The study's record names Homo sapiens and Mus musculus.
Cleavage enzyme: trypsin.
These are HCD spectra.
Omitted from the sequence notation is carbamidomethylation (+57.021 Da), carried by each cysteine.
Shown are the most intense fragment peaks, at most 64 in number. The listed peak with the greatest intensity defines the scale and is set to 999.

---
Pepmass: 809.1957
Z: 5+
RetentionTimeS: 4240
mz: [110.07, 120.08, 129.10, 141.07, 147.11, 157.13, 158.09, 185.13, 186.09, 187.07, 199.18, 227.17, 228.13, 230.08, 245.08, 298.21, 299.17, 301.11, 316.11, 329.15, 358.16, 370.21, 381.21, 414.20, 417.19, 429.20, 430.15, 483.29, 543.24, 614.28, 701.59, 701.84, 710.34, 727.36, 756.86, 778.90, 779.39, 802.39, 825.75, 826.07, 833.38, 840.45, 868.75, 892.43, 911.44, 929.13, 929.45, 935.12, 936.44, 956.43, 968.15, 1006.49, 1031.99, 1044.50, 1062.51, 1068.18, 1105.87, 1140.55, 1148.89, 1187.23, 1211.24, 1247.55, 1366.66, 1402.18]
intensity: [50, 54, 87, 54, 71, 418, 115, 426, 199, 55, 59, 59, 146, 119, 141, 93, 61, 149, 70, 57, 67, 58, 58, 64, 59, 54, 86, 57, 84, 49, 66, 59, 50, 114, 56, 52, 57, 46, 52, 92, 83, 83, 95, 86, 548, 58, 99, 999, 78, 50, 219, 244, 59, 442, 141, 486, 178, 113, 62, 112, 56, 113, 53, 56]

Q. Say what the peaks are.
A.
147.11 → y(1)
381.21 → y(3)
833.38 → y(7)
417.19 → y(7)++
1247.55 → y(11)
756.86 → y(13)++
1031.99 → y(17)++
868.75 → y(22)+++
892.43 → y(23)+++
1366.66 → y(24)++
911.44 → y(24)+++
1402.18 → y(25)++
935.12 → y(25)+++
968.15 → y(26)+++
1006.49 → y(27)+++
1044.50 → y(28)+++
1068.18 → y(29)+++
1105.87 → y(30)+++
1148.89 → y(31)+++
1187.23 → y(32)+++
185.13 → b(2)
298.21 → b(3)
483.29 → b(5)
727.36 → b(7)
840.45 → b(8)
1140.55 → b(11)
129.10 → y(1)-H2O
710.34 → b(7)-NH3
157.13 → a(2)
158.09 → NA-CO internal
186.09 → NA internal
187.07 → AD internal
199.18 → LI-CO internal
227.17 → LI internal
228.13 → IN internal
230.08 → ND internal
245.08 → DE internal
299.17 → INA internal
301.11 → NAD internal
316.11 → ADE internal
329.15 → NDV internal
358.16 → DEL internal
414.20 → INAD internal
429.20 → ADEL internal
110.07 → Imm-H
120.08 → Imm-F

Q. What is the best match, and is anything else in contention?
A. ALINADELANDVAGAEALLDRHQEHKGEIDAHEDSFK
Est. probability: 99%
Not ruled out: nothing close

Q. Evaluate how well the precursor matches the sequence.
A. The deviation from the calculated m/z of 809.1966 is -1.1 ppm.

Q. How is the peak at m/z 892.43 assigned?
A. The peak at m/z 892.43 is y(23)+++: the last 23 residues (AEALLDRHQEHKGEIDAHEDSFK), charge 3+.

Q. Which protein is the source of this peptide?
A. Spectrin alpha chain, non-erythrocytic 1 (Sptan1, P16546, Mus musculus), residues 382 to 418.

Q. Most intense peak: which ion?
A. m/z 935.12 is y(25)+++: the last 25 residues (AGAEALLDRHQEHKGEIDAHEDSFK), charge 3+.